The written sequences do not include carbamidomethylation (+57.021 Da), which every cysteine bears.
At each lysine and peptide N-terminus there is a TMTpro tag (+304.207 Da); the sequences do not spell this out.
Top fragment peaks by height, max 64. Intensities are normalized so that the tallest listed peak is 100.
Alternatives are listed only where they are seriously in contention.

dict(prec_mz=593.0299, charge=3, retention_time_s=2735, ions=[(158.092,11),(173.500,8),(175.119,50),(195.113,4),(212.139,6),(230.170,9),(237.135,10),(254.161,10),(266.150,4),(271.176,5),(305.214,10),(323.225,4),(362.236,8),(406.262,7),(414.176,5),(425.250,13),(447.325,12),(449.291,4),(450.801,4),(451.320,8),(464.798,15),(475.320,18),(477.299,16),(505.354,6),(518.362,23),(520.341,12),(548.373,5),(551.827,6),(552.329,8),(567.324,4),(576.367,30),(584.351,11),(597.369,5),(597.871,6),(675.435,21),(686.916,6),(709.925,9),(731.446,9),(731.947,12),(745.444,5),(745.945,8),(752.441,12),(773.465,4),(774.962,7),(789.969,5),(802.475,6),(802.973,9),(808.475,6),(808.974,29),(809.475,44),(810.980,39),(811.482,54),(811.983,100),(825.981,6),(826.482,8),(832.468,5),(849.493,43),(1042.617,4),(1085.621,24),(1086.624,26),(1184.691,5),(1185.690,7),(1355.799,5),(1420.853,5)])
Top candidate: TAVVPRPPAPAGALR
Confidence: 99%
Modified residues: only the fixed ones
Molecular formula: C74[13C]7H138N22[15N]2O20
Monoisotopic mass: 1776.0695 Da
Precursor mass error: -0.9 ppm
Matched intensity: 41%
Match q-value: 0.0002
Order not shown by the fragments: P5-R6, P8-A9, P10-G12
Peaks accounted for:
m/z 175.119: y1
m/z 584.351: y6
m/z 752.441: y8
m/z 849.493: y9
m/z 425.250: y9(2+)
m/z 551.827: y11(2+)
m/z 406.262: b1
m/z 477.299: b2
m/z 576.367: b3
m/z 675.435: b4
m/z 464.798: b6(2+)
m/z 597.369: b9(2+)
m/z 709.925: b12(2+)
m/z 745.444: b13(2+)
m/z 158.092: y1-NH3
m/z 271.176: y2-NH3
m/z 567.324: y6-NH3
m/z 832.468: y9-NH3
m/z 1085.621: y11-NH3
m/z 1184.691: y12-NH3
m/z 548.373: a3
m/z 266.150: int(PPA)
m/z 305.214: whole tag
m/z 552.329: y11(2+) isotope
m/z 597.871: b9(2+) isotope
m/z 745.945: b13(2+) isotope
m/z 1086.624: y11-NH3 isotope

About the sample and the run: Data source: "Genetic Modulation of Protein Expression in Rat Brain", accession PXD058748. Sampled organism(s): Rattus norvegicus. Sample details: material: whole brain. The peptides come from proteins digested with trypsin. MS/MS on Orbitrap Fusion, fragmentation by HCD.